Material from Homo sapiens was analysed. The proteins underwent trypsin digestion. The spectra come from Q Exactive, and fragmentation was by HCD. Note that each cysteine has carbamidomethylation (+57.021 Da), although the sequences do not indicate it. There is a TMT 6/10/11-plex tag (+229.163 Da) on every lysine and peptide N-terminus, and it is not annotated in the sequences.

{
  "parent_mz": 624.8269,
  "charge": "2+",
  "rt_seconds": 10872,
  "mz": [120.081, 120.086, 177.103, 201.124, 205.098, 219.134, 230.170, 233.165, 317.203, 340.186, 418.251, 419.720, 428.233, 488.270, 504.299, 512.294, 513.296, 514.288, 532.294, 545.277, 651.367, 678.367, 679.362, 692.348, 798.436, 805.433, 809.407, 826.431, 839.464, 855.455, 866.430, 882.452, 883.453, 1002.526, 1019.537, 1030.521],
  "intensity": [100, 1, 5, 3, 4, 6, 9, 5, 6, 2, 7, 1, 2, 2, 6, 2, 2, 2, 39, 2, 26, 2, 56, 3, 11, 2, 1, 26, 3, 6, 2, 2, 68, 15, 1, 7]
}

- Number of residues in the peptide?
  A total of 9 residues.

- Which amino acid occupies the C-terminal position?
  Serine [S].

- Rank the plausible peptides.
  STNFFGFLS - high

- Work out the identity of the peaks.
  120.08 [Imm-F] | 177.10 [int(FG-CO)] | 201.12 [y2-H2O] | 205.10 [int(FG)] | 219.13 [y2] | 230.17 [cleaved tag] | 317.20 [b1] | 418.25 [b2] | 504.30 [a3] | 514.29 [b3-H2O] | 532.29 [b3] | 651.37 [a4] | 679.36 [b4] | 798.44 [a5] | 809.41 [b5-NH3] | 826.43 [b5] | 855.46 [a6] | 866.43 [b6-NH3] | 883.45 [b6] | 1002.53 [a7] | 1030.52 [b7]

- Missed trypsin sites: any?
  Zero.

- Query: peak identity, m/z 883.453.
  Peak m/z 883.453 -> b6: the first 6 residues (STNFFG), charge 1+.

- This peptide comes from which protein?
  Diacylglycerol kinase alpha (DGKA, P23743), residues 727 to 735.